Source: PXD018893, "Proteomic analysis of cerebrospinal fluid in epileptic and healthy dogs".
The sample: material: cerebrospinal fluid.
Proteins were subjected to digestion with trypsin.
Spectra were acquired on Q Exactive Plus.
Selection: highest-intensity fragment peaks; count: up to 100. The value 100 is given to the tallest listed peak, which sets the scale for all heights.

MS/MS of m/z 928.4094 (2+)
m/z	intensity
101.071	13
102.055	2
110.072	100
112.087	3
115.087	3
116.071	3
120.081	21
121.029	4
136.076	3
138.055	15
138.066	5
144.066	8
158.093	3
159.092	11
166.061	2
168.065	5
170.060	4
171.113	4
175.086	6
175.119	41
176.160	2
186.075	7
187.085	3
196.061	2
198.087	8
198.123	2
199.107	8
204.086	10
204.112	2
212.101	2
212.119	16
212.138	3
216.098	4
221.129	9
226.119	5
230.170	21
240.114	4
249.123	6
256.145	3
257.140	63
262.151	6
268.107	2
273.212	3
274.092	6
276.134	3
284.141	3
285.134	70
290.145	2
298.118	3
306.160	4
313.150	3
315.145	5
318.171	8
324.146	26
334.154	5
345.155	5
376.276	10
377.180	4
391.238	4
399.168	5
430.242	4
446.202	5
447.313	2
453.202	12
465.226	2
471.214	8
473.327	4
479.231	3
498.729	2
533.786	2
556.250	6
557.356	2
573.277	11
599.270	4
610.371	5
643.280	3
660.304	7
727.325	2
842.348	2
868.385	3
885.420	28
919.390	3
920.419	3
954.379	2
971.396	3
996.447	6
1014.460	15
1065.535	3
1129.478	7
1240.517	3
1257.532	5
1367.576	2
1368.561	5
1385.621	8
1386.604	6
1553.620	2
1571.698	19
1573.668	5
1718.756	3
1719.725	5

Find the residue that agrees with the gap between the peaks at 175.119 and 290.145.
Taking the difference yields 115.026, in agreement with aspartate (D), residue mass 115.027.

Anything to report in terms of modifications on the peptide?
No, nothing to report.

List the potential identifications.
- HFWQQDEPQSPWDR (high, 99%)

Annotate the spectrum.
{"101.071": "Imm-Q", "102.055": "Imm-E", "110.072": "Imm-H", "112.087": "Imm-R-NH3", "120.081": "Imm-F", "158.093": "y1-NH3", "159.092": "Imm-W", "175.119": "y1", "198.087": "internal-QS-H2O", "198.123": "internal-PQ-CO", "216.098": "internal-QS", "226.119": "internal-PQ", "257.140": "a2", "285.134": "b2", "290.145": "y2", "306.160": "internal-FW-CO", "313.150": "internal-PQS", "315.145": "internal-WQ", "334.154": "internal-FW", "399.168": "internal-PWD", "453.202": "b3-H2O", "471.214": "b3", "498.729": "y8-H2O^2", "556.250": "y4-NH3", "573.277": "y4", "599.270": "b4", "643.280": "y5-NH3", "660.304": "y5", "727.325": "b5", "842.348": "b6", "868.385": "y7-NH3", "885.420": "y7", "919.390": "precursor-H2O^2", "954.379": "b7-NH3", "971.396": "b7", "996.447": "y8-H2O", "1014.460": "y8", "1129.478": "y9", "1240.517": "y10-NH3", "1257.532": "y10", "1367.576": "y11-H2O", "1368.561": "y11-NH3", "1385.621": "y11", "1571.698": "y12", "1718.756": "y13"}

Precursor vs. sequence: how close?
Referenced to the computed m/z of 928.4110, the error is -1.7 ppm.

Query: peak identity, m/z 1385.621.
It is y11 at m/z 1385.621: the last 11 residues (QQDEPQSPWDR), charge 1+.